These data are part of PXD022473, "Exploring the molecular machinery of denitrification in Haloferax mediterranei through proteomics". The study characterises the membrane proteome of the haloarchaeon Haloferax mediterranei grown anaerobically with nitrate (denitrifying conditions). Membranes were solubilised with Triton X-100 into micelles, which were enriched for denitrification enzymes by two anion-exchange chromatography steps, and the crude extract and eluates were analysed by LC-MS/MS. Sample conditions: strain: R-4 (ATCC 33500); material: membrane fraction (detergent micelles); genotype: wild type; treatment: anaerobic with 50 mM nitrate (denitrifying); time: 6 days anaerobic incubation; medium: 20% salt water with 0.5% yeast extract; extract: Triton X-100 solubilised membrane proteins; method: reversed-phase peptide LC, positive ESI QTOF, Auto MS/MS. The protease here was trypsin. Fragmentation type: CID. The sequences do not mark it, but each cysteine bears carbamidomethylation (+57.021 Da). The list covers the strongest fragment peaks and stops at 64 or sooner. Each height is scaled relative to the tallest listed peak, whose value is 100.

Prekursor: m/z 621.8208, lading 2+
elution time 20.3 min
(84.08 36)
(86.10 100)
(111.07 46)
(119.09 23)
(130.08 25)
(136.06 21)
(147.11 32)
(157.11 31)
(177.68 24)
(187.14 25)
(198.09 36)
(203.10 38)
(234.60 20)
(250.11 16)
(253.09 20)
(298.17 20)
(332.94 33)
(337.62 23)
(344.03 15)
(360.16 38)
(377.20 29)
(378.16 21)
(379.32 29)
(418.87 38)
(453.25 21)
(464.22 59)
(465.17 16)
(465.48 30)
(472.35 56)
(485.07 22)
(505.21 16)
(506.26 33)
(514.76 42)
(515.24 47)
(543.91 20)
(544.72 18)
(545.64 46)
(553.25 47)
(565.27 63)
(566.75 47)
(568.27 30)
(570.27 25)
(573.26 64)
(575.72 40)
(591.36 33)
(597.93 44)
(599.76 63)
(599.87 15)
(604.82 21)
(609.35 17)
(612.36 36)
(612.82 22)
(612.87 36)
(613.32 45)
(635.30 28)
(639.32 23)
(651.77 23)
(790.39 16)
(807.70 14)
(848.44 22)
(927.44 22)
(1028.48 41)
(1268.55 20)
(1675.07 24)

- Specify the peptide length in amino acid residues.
  Its length is 12 residues.

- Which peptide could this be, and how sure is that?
  - LTTHDAGGITEK, very strong

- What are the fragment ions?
  84.08 imm(K-NH3) | 86.10 imm(L/I) | 187.14 a2 | 298.17 b3-H2O | 377.20 y3 | 453.25 b4 | 514.76 y10²⁺ | 565.27 y11²⁺ | 568.27 b5 | 612.82 prec-H2O²⁺ | 639.32 b6 | 790.39 y8 | 848.44 b9-H2O | 927.44 y9 | 1028.48 y10

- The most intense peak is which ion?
  The peak at m/z 86.10 is imm(L/I): the immonium ion of leucine or isoleucine.